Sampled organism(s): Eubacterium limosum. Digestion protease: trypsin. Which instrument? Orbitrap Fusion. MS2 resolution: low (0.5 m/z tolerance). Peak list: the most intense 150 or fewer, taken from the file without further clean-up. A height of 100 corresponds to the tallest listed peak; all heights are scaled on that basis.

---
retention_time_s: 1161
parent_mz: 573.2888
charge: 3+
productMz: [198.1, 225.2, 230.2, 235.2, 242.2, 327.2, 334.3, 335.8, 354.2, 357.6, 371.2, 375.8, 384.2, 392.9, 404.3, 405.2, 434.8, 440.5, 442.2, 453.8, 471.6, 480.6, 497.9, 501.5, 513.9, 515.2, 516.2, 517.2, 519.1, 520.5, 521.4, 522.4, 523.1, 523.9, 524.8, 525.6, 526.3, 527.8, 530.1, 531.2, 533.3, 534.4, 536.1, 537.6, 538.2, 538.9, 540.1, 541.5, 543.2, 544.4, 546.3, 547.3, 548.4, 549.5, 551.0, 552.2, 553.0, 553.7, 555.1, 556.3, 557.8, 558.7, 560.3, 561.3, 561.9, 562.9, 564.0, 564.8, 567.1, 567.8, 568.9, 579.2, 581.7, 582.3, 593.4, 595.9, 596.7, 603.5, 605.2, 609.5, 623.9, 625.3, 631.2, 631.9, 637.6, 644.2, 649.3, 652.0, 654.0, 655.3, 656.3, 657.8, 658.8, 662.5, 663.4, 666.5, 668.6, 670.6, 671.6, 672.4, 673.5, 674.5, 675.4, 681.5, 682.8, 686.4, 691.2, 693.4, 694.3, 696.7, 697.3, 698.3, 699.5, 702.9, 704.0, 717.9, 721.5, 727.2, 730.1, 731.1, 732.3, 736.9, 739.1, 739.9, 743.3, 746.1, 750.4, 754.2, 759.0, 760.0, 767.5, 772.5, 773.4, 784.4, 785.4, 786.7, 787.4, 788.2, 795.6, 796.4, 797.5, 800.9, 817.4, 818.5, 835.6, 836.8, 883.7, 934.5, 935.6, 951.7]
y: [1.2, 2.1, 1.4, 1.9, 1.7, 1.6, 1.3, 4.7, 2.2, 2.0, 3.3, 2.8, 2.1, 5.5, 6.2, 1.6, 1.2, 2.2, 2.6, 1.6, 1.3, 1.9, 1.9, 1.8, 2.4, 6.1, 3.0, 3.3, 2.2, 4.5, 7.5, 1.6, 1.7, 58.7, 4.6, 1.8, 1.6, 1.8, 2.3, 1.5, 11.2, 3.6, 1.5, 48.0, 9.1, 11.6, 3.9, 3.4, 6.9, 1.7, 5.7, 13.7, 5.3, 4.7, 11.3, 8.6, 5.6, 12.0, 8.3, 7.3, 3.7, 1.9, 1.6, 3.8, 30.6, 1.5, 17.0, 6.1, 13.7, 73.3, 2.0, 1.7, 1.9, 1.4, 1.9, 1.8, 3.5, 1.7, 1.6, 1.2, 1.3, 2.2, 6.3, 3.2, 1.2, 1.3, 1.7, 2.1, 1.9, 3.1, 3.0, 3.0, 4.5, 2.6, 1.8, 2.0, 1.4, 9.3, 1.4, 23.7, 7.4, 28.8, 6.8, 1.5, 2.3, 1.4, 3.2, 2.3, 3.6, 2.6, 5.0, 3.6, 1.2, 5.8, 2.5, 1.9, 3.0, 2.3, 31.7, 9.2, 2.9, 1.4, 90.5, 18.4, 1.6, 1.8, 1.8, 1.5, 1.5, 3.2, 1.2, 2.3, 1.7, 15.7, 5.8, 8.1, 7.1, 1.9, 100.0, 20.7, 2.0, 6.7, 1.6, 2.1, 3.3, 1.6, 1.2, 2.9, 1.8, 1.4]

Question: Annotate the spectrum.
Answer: {"404.3": "y3", "533.3": "y4", "670.6": "y5", "784.4": "y6", "523.9": "y8²⁺", "674.5": "y11²⁺", "739.1": "y12²⁺", "795.6": "y13²⁺", "371.2": "b3", "672.4": "b6", "934.5": "b8", "730.1": "y12-H2O²⁺", "405.2": "y3 isotope", "534.4": "y4 isotope", "671.6": "y5 isotope", "673.5": "b6 isotope", "785.4": "y6 isotope", "935.6": "b8 isotope"}

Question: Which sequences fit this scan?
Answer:
  KIESVDYVNHETQR [firm, 99%]

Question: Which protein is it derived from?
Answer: Formate C-acetyltransferase/glycerol dehydratase family glycyl radical enzyme (B2M23_04510, A0AAC9QSK9), residues 184 to 197.

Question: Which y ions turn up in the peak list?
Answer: y3, y4, y5, y6, y8, y11, y12 and y13.

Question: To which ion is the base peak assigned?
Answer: The peak at m/z 795.6 belongs to y13²⁺, i.e. the last 13 residues (IESVDYVNHETQR), charge 2+.